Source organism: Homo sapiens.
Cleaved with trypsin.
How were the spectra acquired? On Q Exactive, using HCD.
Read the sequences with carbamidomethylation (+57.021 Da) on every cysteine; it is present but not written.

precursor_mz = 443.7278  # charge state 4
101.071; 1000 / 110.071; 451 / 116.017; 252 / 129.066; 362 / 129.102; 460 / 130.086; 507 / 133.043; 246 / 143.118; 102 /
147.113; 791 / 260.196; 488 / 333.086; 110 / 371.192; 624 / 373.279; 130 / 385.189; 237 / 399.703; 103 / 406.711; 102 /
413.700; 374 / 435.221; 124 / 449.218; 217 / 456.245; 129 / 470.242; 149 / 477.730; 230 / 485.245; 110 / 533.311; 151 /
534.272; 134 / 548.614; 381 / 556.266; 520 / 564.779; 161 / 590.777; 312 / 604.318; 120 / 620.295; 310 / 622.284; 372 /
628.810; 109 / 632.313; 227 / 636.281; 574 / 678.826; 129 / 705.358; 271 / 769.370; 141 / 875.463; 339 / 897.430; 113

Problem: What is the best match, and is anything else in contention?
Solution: GAAQREFHGLGDCIIK - very strong

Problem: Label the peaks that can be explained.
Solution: a2 = 101.071; y1 = 147.113; y1-NH3 = 130.086; y2 = 260.196; y1-H2O = 129.102; immonium H = 110.071; y14+++ = 548.614; b2 = 129.066; y8 = 875.463; b12++ = 620.295; y6 = 705.358; immonium C(cam) = 133.043; b9++ = 477.730; b8++ = 449.218; y4 = 533.311; b10++ = 534.272; y3 = 373.279; b8 = 897.430; internal GDC = 333.086; internal AQRE = 485.245

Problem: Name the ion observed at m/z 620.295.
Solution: m/z 620.295 represents b12++, namely the first 12 residues (GAAQREFHGLGD), charge 2+.

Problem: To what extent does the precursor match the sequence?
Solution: The calculated value is m/z 443.7282, and the resulting error is -0.8 ppm.

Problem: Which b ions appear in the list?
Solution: b2, b8, b9, b10 and b12.